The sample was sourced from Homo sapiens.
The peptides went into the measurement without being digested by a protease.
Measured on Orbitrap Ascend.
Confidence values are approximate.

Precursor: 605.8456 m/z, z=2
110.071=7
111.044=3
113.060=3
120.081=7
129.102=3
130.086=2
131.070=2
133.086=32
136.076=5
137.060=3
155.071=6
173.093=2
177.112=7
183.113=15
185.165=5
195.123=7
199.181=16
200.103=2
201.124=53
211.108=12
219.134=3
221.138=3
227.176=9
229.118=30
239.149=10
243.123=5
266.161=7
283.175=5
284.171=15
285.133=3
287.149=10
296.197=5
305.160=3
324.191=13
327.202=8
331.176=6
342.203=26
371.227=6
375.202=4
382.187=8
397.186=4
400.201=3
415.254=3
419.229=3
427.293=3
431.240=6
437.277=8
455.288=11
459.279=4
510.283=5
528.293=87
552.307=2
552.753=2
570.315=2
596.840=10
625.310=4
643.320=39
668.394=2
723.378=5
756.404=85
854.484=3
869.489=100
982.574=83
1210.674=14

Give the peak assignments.
y2 +HK at 284.171, y3 +F at 431.240, y4 +P at 528.293, y5 +D at 643.320, y6 +I at 756.404, y7 +L at 869.489, y8 +I at 982.574, b2 +EV at 229.118, b3 +I at 342.203, b4 +L at 455.288, y1-H2O at 129.102, y1-NH3 at 130.086, y2-H2O at 266.161, y4-H2O at 510.283, y5-H2O at 625.310, b2-H2O at 211.108, b3-H2O at 324.191, b4-H2O at 437.277, a2 at 201.124, a4 at 427.293, p-H2O++ at 596.840, internal-IL-CO at 199.181, internal-IL at 227.176, internal-FH at 285.133, internal-PFH at 382.187, imm(H) at 110.071, imm(F) at 120.081

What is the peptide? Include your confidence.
{"EVILIDPFHK": "high, 99%"}